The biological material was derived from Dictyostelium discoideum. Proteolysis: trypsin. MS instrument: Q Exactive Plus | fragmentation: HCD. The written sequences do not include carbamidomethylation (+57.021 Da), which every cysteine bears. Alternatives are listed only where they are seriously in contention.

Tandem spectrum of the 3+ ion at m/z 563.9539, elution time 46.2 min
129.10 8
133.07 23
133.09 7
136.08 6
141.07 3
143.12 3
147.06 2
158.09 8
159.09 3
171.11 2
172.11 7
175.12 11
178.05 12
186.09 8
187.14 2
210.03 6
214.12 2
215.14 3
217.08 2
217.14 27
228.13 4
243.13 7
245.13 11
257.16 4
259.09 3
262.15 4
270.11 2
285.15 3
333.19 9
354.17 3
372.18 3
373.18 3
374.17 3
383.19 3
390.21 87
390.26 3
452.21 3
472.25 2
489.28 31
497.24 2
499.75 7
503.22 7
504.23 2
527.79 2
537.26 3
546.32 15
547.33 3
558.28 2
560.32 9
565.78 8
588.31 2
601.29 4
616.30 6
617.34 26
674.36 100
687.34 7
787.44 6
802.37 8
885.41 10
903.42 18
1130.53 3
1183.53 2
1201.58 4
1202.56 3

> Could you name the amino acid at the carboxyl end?
The residue is arginine (R).

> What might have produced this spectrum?
MLEELADTLGGAVGASR [99%]

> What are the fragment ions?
{"175.12": "y1 +R", "262.15": "y2 +S", "333.19": "y3 +A", "390.21": "y4 +G", "489.28": "y5 +V", "560.32": "y6 +A", "617.34": "y7 +G", "674.36": "y8 +G", "787.44": "y9 +L", "245.13": "b2 +ML", "374.17": "b3 +E", "503.22": "b4 +E", "616.30": "b5 +L", "687.34": "b6 +A", "802.37": "b7 +D", "903.42": "b8 +T", "1130.53": "b11 +LGG", "1201.58": "b12 +A", "158.09": "y1-NH3", "373.18": "y4-NH3", "472.25": "y5-NH3", "885.41": "b8-H2O", "217.14": "a2", "558.28": "precursor-NH3^3", "143.12": "LG-CO internal", "171.11": "LG internal", "186.09": "GGA internal", "187.14": "TL-CO internal", "215.14": "TL internal", "217.08": "DT internal", "228.13": "LGG internal", "243.13": "LE internal", "259.09": "EE internal", "285.15": "GGAV internal", "354.17": "LEE-H2O internal", "372.18": "LEE internal"}

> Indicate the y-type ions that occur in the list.
y1, y2, y3, y4, y5, y6, y7, y8 and y9.

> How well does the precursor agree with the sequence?
We calculate m/z 563.9541, so the error is -0.3 ppm.

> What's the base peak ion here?
mz=674.36; ion=y8; description=the last 8 residues (GGAVGASR), charge 1+

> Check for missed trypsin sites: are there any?
No.